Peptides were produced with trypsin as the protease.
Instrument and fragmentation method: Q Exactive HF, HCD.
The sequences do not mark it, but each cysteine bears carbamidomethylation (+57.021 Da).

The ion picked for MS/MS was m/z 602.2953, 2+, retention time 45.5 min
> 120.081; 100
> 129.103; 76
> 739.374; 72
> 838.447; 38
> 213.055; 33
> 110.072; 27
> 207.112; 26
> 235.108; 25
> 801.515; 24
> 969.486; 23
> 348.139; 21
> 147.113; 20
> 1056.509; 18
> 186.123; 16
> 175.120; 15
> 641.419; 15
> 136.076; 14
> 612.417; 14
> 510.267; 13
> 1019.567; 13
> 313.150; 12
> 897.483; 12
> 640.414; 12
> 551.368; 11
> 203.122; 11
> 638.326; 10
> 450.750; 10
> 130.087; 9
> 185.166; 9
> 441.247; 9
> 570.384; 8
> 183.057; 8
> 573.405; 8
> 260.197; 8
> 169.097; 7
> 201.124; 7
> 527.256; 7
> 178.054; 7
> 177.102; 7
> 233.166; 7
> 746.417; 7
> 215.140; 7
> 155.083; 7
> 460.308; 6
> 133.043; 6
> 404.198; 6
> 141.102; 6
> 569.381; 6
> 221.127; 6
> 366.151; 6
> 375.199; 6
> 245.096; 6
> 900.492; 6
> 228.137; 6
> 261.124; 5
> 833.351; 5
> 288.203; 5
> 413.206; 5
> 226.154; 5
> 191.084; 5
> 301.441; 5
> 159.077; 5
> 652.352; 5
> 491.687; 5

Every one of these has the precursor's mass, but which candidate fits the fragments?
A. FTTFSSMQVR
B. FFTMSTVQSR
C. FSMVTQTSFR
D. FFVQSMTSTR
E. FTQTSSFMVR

FSMVTQTSFR, option C.

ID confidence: firm, 99%
Assigned peaks:
120.08 → F immonium
175.12 → y1
201.12 → int. VT
207.11 → a2
235.11 → b2
348.14 → b3-H2O
366.15 → b3
510.27 → y4
638.33 → y5
739.37 → y6
838.45 → y7
969.49 → y8
1056.51 → y9